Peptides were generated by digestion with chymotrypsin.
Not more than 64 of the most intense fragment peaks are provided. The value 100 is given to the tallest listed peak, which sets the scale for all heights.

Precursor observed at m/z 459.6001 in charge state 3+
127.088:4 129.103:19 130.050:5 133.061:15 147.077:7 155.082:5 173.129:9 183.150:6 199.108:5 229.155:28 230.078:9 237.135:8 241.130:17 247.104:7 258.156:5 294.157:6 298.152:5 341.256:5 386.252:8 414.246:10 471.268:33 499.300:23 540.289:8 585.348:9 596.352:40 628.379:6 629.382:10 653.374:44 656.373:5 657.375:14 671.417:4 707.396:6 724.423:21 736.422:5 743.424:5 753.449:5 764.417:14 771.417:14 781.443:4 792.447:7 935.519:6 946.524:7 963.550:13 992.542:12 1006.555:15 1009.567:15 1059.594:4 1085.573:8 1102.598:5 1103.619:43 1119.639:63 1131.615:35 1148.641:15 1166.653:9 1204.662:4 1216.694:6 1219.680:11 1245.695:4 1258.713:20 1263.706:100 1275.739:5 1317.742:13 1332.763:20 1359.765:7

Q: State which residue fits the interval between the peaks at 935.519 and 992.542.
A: The peaks are 57.023 apart, matching glycine (G) with residue mass 57.021.

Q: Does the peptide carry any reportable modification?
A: No, there is none to report.

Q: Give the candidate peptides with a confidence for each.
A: TRGVGPRGPGGRPL
Chance of being right: 99%

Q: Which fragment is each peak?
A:
y2 229.16
y5 499.30
y6 596.35
y7 653.37
y10 963.55
y12 1119.64
y13 1275.74
b2 258.16
b4 414.25
b5 471.27
b7 724.42
b8 781.44
b10 935.52
b11 992.54
b12 1148.64
b13 1245.70
y8-NH3 792.45
y10-NH3 946.52
y13-NH3 1258.71
b2-NH3 241.13
b3-NH3 298.15
b7-NH3 707.40
b8-NH3 764.42
b12-NH3 1131.62
a4 386.25
a8 753.45
GP-CO internal 127.09
GP internal 155.08